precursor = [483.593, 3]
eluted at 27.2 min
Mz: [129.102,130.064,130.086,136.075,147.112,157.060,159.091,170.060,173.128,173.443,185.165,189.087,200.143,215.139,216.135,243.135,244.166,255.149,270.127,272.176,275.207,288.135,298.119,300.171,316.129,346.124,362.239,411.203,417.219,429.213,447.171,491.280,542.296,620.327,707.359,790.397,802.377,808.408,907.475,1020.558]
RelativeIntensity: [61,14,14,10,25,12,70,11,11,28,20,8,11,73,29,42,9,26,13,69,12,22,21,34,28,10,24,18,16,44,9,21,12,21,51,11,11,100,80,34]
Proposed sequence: IEWLVTSEESKK
Match probability: 99%
Modifications: none
Formula: C65H105N15O22
Calculated mass: 1447.7559 Da
Matched intensity: 83%
Bond coverage: 10 of 11
Protein match: Uncharacterized protein (HMPREF0397_0003, D5R9W8)
Location: 70-81
Stretches of unproven order: I1-E2
Fragment annotation:
ion	m/z
y7	808.41
y8	907.48
a2	215.14
Imm-W	159.09
internal WL-CO	272.18
y1-H2O	129.10
y6	707.36
b3	429.21
b2	243.14
y9	1020.56
internal WL	300.17
internal SK	216.14
internal EW	316.13
y1	147.11
y3	362.24
internal EW-CO	288.14
internal EW-H2O	298.12
y5	620.33
y4	491.28
b3-H2O	411.20
y1-NH3	130.09
y2	275.21
b4	542.30
y7-H2O	790.40
internal SEE	346.12
internal TSEE	447.17
internal TS	189.09

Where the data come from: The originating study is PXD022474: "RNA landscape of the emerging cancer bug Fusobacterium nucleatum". In terms of species, the sample is from Fusobacterium nucleatum subsp. nucleatum ATCC 23726. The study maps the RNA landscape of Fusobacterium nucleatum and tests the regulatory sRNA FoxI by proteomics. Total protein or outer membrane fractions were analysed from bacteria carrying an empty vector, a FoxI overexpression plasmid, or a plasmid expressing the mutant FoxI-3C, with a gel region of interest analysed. The protease used was trypsin. Mass spectrometer Orbitrap Fusion, fragmentation HCD.